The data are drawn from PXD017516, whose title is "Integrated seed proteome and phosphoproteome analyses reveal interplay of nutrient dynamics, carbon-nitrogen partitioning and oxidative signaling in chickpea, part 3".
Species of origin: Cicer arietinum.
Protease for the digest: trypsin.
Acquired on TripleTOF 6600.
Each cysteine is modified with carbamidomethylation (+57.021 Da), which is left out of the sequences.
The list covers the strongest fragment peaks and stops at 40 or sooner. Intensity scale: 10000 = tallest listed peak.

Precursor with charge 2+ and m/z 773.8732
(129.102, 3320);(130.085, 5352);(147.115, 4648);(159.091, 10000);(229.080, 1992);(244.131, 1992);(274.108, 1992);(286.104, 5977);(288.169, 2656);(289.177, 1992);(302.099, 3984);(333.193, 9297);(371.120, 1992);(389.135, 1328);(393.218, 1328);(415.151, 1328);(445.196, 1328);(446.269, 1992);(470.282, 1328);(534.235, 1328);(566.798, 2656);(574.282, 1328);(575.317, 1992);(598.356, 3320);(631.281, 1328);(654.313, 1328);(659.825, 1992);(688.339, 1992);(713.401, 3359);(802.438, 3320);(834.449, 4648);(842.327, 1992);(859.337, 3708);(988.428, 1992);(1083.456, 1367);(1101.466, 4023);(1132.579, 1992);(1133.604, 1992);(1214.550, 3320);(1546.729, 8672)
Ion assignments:
m/z 129.102: y1-18
m/z 130.085: y1-17
m/z 147.115: y1
m/z 159.091: Imm-W
m/z 229.080: b2
m/z 286.104: b3
m/z 302.099: internal DGE
m/z 333.193: y2
m/z 393.218: y6-17^2
m/z 415.151: b4
m/z 446.269: y3
m/z 566.798: y9^2
m/z 575.317: y4
m/z 659.825: y11^2
m/z 802.438: y6
m/z 842.327: b8-17
m/z 859.337: b8
m/z 1083.456: b10-18
m/z 1101.466: b10
m/z 1132.579: y9
m/z 1214.550: b11
m/z 1546.729: precursor
Candidate: [+42.0106]-ADGESDKNIEIWK, 0.99
Modified residues: acetylation on the N-terminus
Elemental formula: C67H103N17O25
Share of listed intensity explained: 69%
Neutral mass: 1545.732 Da
Stretches of unproven order: A1-D2, S5-K7